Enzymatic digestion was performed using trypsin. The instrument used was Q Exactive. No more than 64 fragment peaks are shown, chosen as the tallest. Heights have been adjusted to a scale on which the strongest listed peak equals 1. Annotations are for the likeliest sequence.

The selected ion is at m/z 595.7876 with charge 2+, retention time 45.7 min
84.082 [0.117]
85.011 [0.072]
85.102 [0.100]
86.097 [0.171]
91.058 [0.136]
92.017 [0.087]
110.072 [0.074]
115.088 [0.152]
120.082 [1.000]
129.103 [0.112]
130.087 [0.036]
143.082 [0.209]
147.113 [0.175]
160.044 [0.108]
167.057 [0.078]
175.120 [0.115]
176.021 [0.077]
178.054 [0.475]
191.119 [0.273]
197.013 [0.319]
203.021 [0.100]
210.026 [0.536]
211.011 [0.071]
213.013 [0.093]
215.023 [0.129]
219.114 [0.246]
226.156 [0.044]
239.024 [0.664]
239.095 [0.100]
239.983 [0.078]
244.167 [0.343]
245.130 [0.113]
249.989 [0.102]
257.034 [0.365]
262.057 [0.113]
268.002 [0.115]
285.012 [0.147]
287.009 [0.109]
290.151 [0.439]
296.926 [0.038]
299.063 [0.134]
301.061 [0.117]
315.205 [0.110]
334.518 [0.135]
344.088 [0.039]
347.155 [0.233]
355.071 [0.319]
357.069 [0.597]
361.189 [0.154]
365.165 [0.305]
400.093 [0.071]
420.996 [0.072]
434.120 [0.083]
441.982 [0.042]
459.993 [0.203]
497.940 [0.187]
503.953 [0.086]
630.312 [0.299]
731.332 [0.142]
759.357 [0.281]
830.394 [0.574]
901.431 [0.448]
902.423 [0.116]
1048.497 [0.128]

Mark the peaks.
147.11 (y1); 244.17 (y2); 315.21 (y3); 630.31 (y6); 759.36 (y7); 830.39 (y8); 901.43 (y9); 1048.50 (y10); 143.08 (b2); 290.15 (b3); 361.19 (b4); 129.10 (y1-18); 130.09 (y1-17); 226.16 (y2-18); 115.09 (a2); 84.08 (immonium K-17); 120.08 (immonium F)

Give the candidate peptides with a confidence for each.
AAFAAEGEEAPK
Reliability: 99%

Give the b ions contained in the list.
b2, b3 and b4.

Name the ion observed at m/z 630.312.
You are looking at y6 at m/z 630.312, which corresponds to the last 6 residues (GEEAPK), charge 1+.